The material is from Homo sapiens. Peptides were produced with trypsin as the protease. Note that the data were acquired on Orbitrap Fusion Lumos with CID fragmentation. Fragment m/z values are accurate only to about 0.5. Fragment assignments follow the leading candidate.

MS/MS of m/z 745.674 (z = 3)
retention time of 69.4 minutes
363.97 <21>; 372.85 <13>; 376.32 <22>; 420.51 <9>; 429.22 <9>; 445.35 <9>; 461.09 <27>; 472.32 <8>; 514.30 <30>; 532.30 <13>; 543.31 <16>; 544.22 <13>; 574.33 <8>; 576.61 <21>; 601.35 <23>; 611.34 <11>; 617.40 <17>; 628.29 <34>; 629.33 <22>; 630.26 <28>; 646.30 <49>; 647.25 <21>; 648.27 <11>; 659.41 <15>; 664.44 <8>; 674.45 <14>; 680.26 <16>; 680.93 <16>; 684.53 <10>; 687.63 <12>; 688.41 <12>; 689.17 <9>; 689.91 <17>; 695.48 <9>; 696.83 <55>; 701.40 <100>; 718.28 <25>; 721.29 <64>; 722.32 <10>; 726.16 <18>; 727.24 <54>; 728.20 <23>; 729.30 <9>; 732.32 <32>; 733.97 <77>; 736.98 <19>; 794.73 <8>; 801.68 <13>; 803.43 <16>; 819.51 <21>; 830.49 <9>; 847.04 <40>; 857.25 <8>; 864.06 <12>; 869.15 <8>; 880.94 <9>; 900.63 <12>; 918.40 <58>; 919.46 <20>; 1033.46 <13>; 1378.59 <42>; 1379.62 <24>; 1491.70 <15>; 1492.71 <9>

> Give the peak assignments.
y4++ = 372.85 | y1 = 376.32 | y5++ = 429.22 | y2-H3PO4 = 445.35 | b2 = 472.32 | y3-H3PO4 = 532.30 | y2 = 543.31 | b3 = 601.35 | y3 = 630.26 | y4-H3PO4 = 646.30 | y4-H3PO4 iso1 = 647.25 | y9++ = 659.41 | b10-H2O++ = 680.93 | b10++ = 689.91 | b4 = 732.32 | b12++ = 803.43 | b5 = 819.51 | b13++ = 847.04 | y5 = 857.25 | b6 = 918.40 | b6 iso1 = 919.46 | b7 = 1033.46 | b10 = 1378.59 | b10 iso1 = 1379.62 | b11 = 1491.70 | b11 iso1 = 1492.71

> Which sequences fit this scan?
(tmt)-EIEMSVDDDDINSS(ph)K(tmt)
Reliability: near certain

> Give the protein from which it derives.
Anillin (ANLN, Q9NQW6), residues 549 to 563.